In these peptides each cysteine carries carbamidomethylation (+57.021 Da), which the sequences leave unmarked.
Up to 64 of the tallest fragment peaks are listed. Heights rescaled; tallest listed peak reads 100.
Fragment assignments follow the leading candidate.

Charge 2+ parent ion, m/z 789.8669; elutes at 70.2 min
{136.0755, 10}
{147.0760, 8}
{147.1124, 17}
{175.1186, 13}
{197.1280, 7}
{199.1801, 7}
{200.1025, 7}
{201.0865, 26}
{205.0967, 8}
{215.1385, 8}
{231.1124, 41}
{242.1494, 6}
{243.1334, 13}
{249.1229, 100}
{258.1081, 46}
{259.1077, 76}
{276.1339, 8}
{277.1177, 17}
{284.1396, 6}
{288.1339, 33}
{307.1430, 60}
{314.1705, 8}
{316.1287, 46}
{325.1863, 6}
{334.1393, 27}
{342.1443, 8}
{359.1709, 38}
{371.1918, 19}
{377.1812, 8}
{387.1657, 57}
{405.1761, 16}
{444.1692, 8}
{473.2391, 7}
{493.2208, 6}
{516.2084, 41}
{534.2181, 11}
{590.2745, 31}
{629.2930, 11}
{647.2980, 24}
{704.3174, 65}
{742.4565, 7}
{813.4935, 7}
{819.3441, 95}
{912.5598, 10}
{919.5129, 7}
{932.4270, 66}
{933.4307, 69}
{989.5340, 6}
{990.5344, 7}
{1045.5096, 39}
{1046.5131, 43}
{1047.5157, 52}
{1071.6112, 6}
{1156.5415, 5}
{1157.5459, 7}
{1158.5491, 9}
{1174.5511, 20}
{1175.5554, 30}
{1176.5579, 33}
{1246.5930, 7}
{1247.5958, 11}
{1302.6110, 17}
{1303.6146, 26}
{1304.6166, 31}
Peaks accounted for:
ion	m/z
y1	147.1124
internal-AE	201.0865
internal-FG	205.0967
internal-EL-CO	215.1385
internal-EL	243.1334
a2	249.1229
internal-GAE	258.1081
b2-H2O	259.1077
internal-FGA	276.1339
b2	277.1177
internal-PW	284.1396
y2	307.1430
internal-AEL	314.1705
b3-H2O	316.1287
b3	334.1393
internal-GAEL	371.1918
a4	377.1812
b4-H2O	387.1657
b4	405.1761
internal-PWC	444.1692
y3	493.2208
b5-H2O	516.2084
b5	534.2181
y4	590.2745
b6-H2O	629.2930
b6	647.2980
y6	704.3174
y7	819.3441
b9	932.4270
b9 13C	933.4307
y9	1045.5096
y9 13C	1046.5131
y9 13C2	1047.5157
y10-H2O	1156.5415
y10-H2O 13C	1157.5459
y10-H2O 13C2	1158.5491
y10	1174.5511
y12	1302.6110
y12 13C	1303.6146
y12 13C2	1304.6166
Candidate sequences: {"EFGAELIDGGPWCK": "99%"}
Modified residues: only the fixed ones
Error: +0.5 ppm
Matched intensity: 79%
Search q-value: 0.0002
Measured neutral mass: 1577.719 Da
Stretches of unproven order: E1-F2

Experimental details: Digestion enzyme: trypsin. Measured on Orbitrap Fusion (HCD).